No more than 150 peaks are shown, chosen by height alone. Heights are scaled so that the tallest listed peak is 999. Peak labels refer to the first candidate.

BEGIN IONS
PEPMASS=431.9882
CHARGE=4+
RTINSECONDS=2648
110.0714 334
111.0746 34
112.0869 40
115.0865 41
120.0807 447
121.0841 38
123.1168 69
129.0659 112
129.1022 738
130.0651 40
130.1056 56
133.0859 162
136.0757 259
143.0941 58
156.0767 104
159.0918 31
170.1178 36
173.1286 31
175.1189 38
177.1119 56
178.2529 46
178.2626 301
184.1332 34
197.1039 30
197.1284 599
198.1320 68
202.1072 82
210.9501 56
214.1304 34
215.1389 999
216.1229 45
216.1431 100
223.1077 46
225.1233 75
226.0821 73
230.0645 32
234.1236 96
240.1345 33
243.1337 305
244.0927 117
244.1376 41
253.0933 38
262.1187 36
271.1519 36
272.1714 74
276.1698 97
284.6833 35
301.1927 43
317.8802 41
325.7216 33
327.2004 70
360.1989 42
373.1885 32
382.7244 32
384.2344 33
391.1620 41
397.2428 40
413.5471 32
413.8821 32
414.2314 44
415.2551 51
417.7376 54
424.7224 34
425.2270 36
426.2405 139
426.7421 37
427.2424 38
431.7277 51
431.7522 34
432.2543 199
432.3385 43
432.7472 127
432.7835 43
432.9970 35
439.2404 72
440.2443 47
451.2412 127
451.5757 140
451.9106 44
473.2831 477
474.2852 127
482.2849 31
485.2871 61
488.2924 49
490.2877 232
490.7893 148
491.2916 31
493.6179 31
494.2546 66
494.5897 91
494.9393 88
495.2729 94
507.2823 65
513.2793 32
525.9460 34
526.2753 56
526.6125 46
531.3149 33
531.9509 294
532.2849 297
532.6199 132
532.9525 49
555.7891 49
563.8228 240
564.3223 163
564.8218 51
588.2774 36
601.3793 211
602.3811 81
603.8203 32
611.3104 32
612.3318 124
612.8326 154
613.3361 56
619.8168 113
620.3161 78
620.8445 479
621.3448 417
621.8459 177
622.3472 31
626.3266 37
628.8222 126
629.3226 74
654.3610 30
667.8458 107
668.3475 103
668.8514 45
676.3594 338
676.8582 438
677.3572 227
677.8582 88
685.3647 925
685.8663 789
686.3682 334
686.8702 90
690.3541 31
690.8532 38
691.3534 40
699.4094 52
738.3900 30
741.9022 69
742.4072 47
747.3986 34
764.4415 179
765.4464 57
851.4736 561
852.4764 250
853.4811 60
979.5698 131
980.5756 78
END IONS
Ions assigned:
473.2831	y4
601.3793	y5
301.1927	y5²⁺
764.4415	y6
382.7244	y6²⁺
851.4736	y7
426.2405	y7²⁺
979.5698	y8
490.2877	y8²⁺
563.8228	y9²⁺
620.8445	y10²⁺
414.2314	y10³⁺
685.3647	y11²⁺
741.9022	y12²⁺
494.9393	y12³⁺
243.1337	b2
531.9509	b13³⁺
612.3318	y10-NH3²⁺
676.3594	y11-H2O²⁺
676.8582	y11-NH3²⁺
225.1233	b2-H2O
215.1389	a2
214.1304	int GR
226.0821	int EN-H2O
234.1236	int NF-CO
244.0927	int EN
262.1187	int NF
276.1698	int FK
391.1620	int ENF
112.0869	Imm-R-NH3
120.0807	Imm-F
136.0757	Imm-Y
121.0841	Imm-F 13C
216.1431	a2 13C
244.1376	b2 13C
426.7421	y7²⁺ 13C
427.2424	y7²⁺ 13C2
474.2852	y4 13C
490.7893	y8²⁺ 13C
491.2916	y8²⁺ 13C2
495.2729	y12³⁺ 13C
532.2849	b13³⁺ 13C
532.6199	b13³⁺ 13C2
532.9525	b13³⁺ 13C3
564.3223	y9²⁺ 13C
564.8218	y9²⁺ 13C2
602.3811	y5 13C
612.8326	y10-NH3²⁺ 13C
613.3361	y10-NH3²⁺ 13C2
621.3448	y10²⁺ 13C
621.8459	y10²⁺ 13C2
622.3472	y10²⁺ 13C3
677.3572	y11-NH3²⁺ 13C
677.8582	y11-NH3²⁺ 13C2
685.8663	y11²⁺ 13C
686.3682	y11²⁺ 13C2
686.8702	y11²⁺ 13C3
742.4072	y12²⁺ 13C
765.4464	y6 13C
852.4764	y7 13C
853.4811	y7 13C2
980.5756	y8 13C
ID: IEIENFKSYKGRQI, probability 0.99
Mods: none | Chemical formula: C78H125N21O23 | Calculated mass: 1723.9257 Da | Error: -1.2 ppm | Matched intensity: 64% | Source protein: Structural maintenance of chromosomes protein 1A (SMC1A, Q14683) | Location: 7-20 | Observed mass: 1723.924 Da | Order not shown by the fragments: I1-E2, G11-Q13

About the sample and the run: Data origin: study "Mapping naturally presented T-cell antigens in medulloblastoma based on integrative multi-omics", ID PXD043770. The biological source of the sample is Homo sapiens. The sample: material: brain tumor tissue; clinical group: medulloblastoma; extract: HLA class II immunoprecipitation (Tü39 and L243). A protease was not used on the sample before the peptides were measured. Instrument and fragmentation method: Orbitrap Fusion Lumos, HCD.